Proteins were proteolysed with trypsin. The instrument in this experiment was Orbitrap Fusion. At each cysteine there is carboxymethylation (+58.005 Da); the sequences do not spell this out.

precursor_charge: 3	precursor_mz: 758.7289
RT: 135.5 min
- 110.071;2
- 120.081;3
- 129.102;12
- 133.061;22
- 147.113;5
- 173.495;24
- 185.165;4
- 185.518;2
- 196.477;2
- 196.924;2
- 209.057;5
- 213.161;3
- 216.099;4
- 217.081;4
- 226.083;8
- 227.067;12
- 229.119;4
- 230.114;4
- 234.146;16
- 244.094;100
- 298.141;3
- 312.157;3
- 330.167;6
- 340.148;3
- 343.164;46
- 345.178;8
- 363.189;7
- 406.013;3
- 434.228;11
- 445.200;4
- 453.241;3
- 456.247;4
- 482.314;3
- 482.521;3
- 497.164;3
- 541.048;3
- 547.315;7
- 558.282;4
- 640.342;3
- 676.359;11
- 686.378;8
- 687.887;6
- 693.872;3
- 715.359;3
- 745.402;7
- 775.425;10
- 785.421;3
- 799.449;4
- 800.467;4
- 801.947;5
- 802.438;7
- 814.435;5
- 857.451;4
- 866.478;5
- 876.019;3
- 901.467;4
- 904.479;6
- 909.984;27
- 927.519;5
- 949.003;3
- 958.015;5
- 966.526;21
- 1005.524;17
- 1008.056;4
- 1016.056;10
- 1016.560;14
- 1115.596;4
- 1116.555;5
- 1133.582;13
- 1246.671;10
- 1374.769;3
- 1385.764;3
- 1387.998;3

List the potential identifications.
DQVISELDKLQTEVELAESK 0.99

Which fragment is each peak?
y1 147.11
y2 234.15
y3 363.19
y4 434.23
y5 547.32
y6 676.36
y7 775.43
y8 904.48
y9 1005.52
y10 1133.58
y11 1246.67
y12 1374.77
y12 2+ 687.89
y13 2+ 745.40
y14 2+ 801.95
y15 2+ 866.48
y16 2+ 909.98
y17 2+ 966.53
y18 2+ 1016.06
b2 244.09
b3 343.16
b4 456.25
b7 785.42
y1-H2O 129.10
y3-H2O 345.18
y6-NH3 2+ 330.17
y10-NH3 1116.56
y10-H2O 2+ 558.28
y15-H2O 2+ 857.45
y16-NH3 2+ 901.47
y17-NH3 2+ 958.02
b2-H2O 226.08
b2-NH3 227.07
a2 216.10
int. VI-CO 185.17
int. VI 213.16
int. LD 229.12
int. QT 230.11
int. SELD 445.20
y18 2+ isotope 1016.56

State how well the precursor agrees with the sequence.
+0.5 ppm, based on a calculated m/z of 758.7286.

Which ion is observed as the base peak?
The signal at m/z 244.094 is annotated b2: the first 2 residues (DQ), charge 1+.

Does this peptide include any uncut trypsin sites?
missed=1; after K9.

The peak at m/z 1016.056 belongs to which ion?
Assignment for m/z 1016.056: y18 2+, i.e. the last 18 residues (VISELDKLQTEVELAESK), charge 2+.